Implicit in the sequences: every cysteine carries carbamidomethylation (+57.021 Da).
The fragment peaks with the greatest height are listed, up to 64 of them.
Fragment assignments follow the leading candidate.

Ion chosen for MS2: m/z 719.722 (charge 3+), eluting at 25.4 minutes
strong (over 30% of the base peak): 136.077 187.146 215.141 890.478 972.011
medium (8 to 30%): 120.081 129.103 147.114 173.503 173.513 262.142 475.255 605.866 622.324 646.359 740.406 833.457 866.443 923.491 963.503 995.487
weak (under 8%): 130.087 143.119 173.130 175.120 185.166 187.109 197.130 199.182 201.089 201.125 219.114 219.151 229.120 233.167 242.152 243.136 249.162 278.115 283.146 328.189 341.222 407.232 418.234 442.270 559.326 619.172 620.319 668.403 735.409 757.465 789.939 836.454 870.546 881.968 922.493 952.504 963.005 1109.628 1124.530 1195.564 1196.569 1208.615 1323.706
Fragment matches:
y1 +K 147.11
y2 +D 262.14
y4 +GV 418.23
y5 +G 475.26
y6 +F 622.32
y7 +I 735.41
y8 +T 836.45
y9 +S 923.49
y13 1323.71
y14++ +R 740.41
y15++ +V 789.94
y16++ +S 833.46
y17++ +N 890.48
y18++ +Y 972.01
b2 +TL 215.14
y1-H2O 129.10
y1-NH3 130.09
y17-NH3++ 881.97
y18-H2O++ 963.01
y18-NH3++ 963.50
b2-H2O 197.13
a2 187.15
SV internal 187.11
YN internal 278.12
imm F 120.08
imm Y 136.08
Best hit: TLYNSVRPFGVSTIFGGVDK - 99%
Calculated monoisotopic mass: 2156.1266 Da
Cleavages seen: 14 of 19
Protein match: Probable proteasome subunit alpha type-7 (PRE10, P21242)
Protein's organism: Saccharomyces cerevisiae

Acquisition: The sample is from Saccharomyces cerevisiae. Experimental condition: method: nano C18 LC, Orbitrap Fusion DDA, label-free. Protease used: trypsin. Precursors were fragmented using HCD.